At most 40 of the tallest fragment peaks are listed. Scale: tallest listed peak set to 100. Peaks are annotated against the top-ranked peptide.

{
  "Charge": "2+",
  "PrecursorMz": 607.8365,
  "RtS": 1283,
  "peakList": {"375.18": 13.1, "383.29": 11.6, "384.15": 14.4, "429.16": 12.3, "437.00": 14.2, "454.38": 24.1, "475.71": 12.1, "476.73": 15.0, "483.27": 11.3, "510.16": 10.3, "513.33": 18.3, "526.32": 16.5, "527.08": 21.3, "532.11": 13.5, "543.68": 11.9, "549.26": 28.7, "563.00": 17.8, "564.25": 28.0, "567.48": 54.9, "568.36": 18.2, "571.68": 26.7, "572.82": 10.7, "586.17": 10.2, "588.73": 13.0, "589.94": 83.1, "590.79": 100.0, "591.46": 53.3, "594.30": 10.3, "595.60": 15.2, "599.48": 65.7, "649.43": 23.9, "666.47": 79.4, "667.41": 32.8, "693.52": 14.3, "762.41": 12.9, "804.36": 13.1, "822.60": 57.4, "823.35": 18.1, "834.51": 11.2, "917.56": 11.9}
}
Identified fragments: 666.47: y6 | 822.60: y8 | 567.48: y5 | 667.41: y6 13C | 549.26: b5 | 454.38: y4 | 649.43: y6-NH3 | 568.36: y5 13C | 375.18: b3-H2O | 383.29: y3
Possible peptides: {"YTQGVVIAAHR": "99%"}
Chemical formula: C54H87N17O15; Theoretical neutral mass: 1213.6568 Da; Precursor mass error: +1.4 ppm; Bond coverage: 5 of 10; Protein's organism: Cutibacterium granulosum; Measured neutral mass: 1213.658 Da; Order not fixed by the main ion series: Y1-Q3, G4-V5, A9-R11

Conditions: The sample was sourced from Cutibacterium granulosum DSM 20700. Proteins were cut into peptides with trypsin. Data were collected with CID fragmentation on Orbitrap Fusion Lumos. The fragment scans are low resolution (about ±0.5 m/z).